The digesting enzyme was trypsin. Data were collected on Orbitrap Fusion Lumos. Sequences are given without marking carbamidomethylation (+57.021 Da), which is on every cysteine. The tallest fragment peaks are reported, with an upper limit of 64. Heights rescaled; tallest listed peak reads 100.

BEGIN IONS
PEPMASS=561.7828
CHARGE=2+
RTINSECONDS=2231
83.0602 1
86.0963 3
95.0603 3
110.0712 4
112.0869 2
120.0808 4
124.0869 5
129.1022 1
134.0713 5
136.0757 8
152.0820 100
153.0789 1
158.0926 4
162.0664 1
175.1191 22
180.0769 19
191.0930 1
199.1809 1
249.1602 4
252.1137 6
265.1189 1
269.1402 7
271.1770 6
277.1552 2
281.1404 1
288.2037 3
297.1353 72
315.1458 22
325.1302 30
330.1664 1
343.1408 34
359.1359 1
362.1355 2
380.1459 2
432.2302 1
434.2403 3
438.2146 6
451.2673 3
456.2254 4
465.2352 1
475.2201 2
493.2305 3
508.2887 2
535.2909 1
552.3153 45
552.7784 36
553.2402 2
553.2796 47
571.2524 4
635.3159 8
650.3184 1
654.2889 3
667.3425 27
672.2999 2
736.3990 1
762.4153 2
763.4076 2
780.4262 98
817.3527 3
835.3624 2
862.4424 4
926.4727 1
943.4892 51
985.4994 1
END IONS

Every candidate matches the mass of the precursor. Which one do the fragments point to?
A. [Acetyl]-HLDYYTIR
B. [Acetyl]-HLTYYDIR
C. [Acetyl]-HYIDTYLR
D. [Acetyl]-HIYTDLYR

Choice C ([Acetyl]-HYIDTYLR). b and y ion matches: 7 for A, 5 for B, 13 for C and 7 for D.

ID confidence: high
Annotation:
- a1, 152.0820
- y6, 780.4262
- y7, 943.4892
- prec-H2O^2+ isotope, 553.2796
- y4, 552.3153
- prec-H2O^2+, 552.7784
- b2, 343.1408
- b2-H2O, 325.1302
- y5, 667.3425
- a2, 315.1458
- y1, 175.1191
- b1, 180.0769
- imm. Y, 136.0757
- b3-H2O, 438.2146
- y2-NH3, 271.1770
- imm. H, 110.0712
- b3, 456.2254
- b4, 571.2524
- y1-NH3, 158.0926
- internal YI-CO, 249.1602
- imm. L/I, 86.0963
- internal YIDT, 493.2305
- b5-H2O, 654.2889
- y3, 451.2673
- y2, 288.2037
- b6-H2O, 817.3527
- y3-NH3, 434.2403
- b4-H2O, 553.2402
- b5, 672.2999
- internal YI, 277.1552
- imm. R-NH3, 112.0869
- b6, 835.3624
- internal DTY, 380.1459
- y6-H2O, 762.4153
- y6-NH3, 763.4076
- internal DTY-H2O, 362.1355
- internal TY, 265.1189
- internal IDT, 330.1664
- y5-NH3, 650.3184
- y4-NH3, 535.2909